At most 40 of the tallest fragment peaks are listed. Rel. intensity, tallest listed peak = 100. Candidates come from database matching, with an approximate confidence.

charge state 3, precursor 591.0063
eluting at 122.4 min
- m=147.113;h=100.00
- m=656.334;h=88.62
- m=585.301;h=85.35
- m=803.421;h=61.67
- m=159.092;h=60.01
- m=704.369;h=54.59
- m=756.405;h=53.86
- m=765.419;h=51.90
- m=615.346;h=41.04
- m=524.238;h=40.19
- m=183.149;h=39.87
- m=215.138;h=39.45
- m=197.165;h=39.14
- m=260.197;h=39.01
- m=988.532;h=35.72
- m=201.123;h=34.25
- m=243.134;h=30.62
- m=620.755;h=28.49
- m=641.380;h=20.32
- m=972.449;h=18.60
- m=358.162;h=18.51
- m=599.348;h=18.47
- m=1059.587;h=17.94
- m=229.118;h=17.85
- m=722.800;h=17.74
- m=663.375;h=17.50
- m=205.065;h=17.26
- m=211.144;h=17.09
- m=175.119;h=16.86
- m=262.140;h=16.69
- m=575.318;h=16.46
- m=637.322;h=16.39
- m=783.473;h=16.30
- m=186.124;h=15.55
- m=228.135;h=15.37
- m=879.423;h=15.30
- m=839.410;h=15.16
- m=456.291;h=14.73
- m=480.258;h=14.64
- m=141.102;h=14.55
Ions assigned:
mz,ion
147.11,y1
260.20,y2
575.32,y4
704.37,y5
803.42,y6
988.53,y7
1059.59,y8
765.42,y12^2
599.35,b5
783.47,b7
663.38,b11^2
756.41,b12^2
201.12,internal LD-28
215.14,internal IE-28
229.12,internal LD
243.13,internal IE
358.16,internal ELD
159.09,Imm-W
Ranked matches:
  KIELDLAK[Carbamidomethyl]VEEWIK (likely, 75%)
Precursor neutral mass: 1769.997 Da

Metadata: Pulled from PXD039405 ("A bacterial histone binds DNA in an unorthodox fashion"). The sample: organism: Bdellovibrio bacteriovorus; material: cells; extract: whole cell extract; method: Q Exactive, HCD, 120 min gradient. Proteolysis was carried out with trypsin. The method of fragmentation was HCD.